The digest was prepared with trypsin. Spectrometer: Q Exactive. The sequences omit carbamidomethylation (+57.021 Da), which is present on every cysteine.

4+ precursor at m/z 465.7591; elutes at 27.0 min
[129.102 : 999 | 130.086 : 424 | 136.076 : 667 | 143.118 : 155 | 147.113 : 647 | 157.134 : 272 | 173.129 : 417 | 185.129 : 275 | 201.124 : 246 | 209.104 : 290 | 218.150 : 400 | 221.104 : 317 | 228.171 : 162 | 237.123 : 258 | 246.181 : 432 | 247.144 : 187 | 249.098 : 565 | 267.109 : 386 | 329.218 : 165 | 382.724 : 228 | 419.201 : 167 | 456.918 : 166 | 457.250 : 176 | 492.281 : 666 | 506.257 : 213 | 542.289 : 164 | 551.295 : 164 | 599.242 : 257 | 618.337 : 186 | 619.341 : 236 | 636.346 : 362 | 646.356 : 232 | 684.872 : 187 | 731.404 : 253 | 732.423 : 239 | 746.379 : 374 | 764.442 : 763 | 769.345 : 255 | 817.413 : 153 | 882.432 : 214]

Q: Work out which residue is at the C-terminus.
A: K (lysine).

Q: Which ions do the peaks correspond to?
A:
147.113	y(1)
218.150	y(2)
764.442	y(7)
382.724	y(7)++
551.295	y(10)++
636.346	y(12)++
684.872	y(13)++
456.918	y(13)+++
228.171	b(2)
329.218	b(3)
492.281	b(4)
646.356	b(6)
129.102	y(1)-H2O
130.086	y(1)-NH3
201.124	y(2)-NH3
542.289	y(10)-H2O++
157.134	int. AL-CO
185.129	int. AL
209.104	int. AH
618.337	int. PQHALA
136.076	immonium Y
457.250	y(13)+++ 13C

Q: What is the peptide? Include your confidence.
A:
* KVTYPGLEAHPQHALAK: 99%

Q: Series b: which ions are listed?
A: b2, b3, b4 and b6.

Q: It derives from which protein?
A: Cys/Met metabolism PLP-dependent enzyme (MXAN_2035, Q1DAQ9), residues 271 to 287.

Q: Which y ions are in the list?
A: y1, y2, y7, y10, y12 and y13.